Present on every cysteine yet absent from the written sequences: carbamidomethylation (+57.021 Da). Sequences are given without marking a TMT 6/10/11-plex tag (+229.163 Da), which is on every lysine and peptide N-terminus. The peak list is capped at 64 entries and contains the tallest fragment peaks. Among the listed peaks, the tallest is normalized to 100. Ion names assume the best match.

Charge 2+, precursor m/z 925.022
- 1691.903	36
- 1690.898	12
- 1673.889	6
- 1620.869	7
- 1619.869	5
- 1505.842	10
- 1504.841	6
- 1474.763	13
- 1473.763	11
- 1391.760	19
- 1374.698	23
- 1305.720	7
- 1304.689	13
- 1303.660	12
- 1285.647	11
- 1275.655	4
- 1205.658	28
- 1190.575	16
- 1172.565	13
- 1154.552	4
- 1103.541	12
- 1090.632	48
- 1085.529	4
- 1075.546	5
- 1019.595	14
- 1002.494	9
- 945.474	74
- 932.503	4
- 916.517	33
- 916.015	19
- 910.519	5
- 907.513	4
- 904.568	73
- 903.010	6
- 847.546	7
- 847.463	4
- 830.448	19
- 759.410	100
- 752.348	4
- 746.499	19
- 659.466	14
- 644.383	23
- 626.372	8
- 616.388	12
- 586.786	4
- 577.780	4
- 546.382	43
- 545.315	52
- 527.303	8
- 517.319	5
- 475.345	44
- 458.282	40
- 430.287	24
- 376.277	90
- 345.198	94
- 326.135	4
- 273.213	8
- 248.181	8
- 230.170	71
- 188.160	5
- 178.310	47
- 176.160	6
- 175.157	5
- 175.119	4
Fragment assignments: cleaved tag at 230.170 | b1 at 345.198 | y1 at 376.277 | a2 at 430.287 | b2 at 458.282 | y2 at 475.345 | a3 at 517.319 | b3-H2O at 527.303 | b3 at 545.315 | y3 at 546.382 | a4 at 616.388 | b4-H2O at 626.372 | b4 at 644.383 | y4 at 659.466 | y5 at 746.499 | b5 at 759.410 | b6 at 830.448 | y6 at 847.546 | y7 at 904.568 | prec-H2O++ at 916.015 | prec-H2O++ M+1 at 916.517 | b7 at 945.474 | b8 at 1002.494 | y8 at 1019.595 | a9 at 1075.546 | b9-H2O at 1085.529 | y9 at 1090.632 | b9 at 1103.541 | b10-H2O at 1172.565 | b10 at 1190.575 | y10 at 1205.658 | b11-H2O at 1285.647 | b11 at 1303.660 | b12 at 1374.698 | y12 at 1391.760 | b13 at 1473.763 | b13 M+1 at 1474.763 | y13 at 1504.841 | y13 M+1 at 1505.842
Candidate sequences:
1. DISVDADGTSLAVK, probability 99%
Modified residues: only the fixed ones
Theoretical neutral mass: 1848.0246 Da
Bonds covered: 13 of 13
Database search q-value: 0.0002
Neutral mass: 1848.029 Da
Order not shown by the fragments: none

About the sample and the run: Species sampled: Arabidopsis thaliana. Sample details: strain: Col-4; material: seedlings; genotype: wild type; medium: half-strength Murashige and Skoog, 1% sucrose, agar; fraction: 5. The proteins underwent trypsin digestion. The peptide ions were fragmented by HCD; the mass spectrometer was Orbitrap Fusion Lumos.